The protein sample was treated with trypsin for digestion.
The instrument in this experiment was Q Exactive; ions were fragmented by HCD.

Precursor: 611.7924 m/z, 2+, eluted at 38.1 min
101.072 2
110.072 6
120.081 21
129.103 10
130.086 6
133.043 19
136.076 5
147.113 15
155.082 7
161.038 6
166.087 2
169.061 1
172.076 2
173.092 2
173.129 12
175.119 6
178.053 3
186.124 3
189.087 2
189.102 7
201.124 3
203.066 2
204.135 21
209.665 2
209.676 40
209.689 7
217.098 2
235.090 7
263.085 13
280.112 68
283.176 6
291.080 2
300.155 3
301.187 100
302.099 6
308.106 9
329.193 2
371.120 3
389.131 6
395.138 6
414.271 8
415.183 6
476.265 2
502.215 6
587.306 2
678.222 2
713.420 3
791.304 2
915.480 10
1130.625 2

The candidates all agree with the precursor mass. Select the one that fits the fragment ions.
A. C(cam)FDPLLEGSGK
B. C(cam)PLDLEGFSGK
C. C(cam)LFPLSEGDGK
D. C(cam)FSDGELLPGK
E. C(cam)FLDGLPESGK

Answer: D
Matched b and y ions stand at 4 for A, 2 for B, 2 for C, 8 for D and 4 for E.

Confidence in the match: high
Ions assigned: 147.113 y1; 204.135 y2; 301.187 y3; 414.271 y4; 713.420 y7; 915.480 y9; 308.106 b2; 395.138 b3; 129.103 y1-18; 130.086 y1-17; 186.124 y2-18; 283.176 y3-18; 678.222 b6-18; 791.304 b7-18; 133.043 a1; 280.112 a2; 155.082 int. PG; 203.066 int. SD; 300.155 int. GEL; 302.099 int. DGE; 389.131 int. SDGE; 415.183 int. DGEL; 120.081 F immonium